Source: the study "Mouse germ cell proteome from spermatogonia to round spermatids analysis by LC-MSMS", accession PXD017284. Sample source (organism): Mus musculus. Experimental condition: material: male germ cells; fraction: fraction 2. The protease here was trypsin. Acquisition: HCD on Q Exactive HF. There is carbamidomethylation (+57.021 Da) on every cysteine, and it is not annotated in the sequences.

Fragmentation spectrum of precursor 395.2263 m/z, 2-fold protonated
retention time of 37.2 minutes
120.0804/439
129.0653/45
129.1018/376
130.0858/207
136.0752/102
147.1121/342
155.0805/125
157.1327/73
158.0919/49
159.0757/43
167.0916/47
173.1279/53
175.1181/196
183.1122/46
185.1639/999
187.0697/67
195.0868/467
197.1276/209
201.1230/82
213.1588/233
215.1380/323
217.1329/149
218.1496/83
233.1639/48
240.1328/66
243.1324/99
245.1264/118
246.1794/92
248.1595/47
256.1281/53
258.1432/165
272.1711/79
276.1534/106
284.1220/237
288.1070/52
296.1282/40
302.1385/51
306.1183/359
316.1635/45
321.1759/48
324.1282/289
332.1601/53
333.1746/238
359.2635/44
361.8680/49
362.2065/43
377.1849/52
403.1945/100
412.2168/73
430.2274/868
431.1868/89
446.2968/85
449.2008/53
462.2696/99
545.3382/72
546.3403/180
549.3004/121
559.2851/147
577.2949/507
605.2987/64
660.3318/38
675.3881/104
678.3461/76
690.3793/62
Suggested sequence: VIFPGEK
Reliability: high, 99%
Modifications: none
Formula: C38H60N8O10
Precursor mass error: -6.6 ppm
Matched intensity: 56%
Bond coverage: 6 of 6
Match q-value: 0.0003
Source protein: Cytoplasmic tRNA 2-thiolation protein 2 (Ctu2, Q3U308)
Precursor neutral mass: 788.438 Da
Order taken from the database: none
Peaks accounted for: a2 = 185.1639 | y4 = 430.2274 | y5 = 577.2949 | imm. F = 120.0804 | y1-18 = 129.1018 | y1 = 147.1121 | y3 = 333.1746 | internal PGE = 284.1220 | b2 = 213.1588 | y1-17 = 130.0858 | y2-18 = 258.1432 | internal FP-28 = 217.1329 | y5-18 = 559.2851 | internal PG = 155.0805 | internal FP = 245.1264 | y2 = 276.1534 | internal FPGE = 431.1868 | y4-18 = 412.2168 | internal GE = 187.0697 | y6 = 690.3793 | internal GE-28 = 159.0757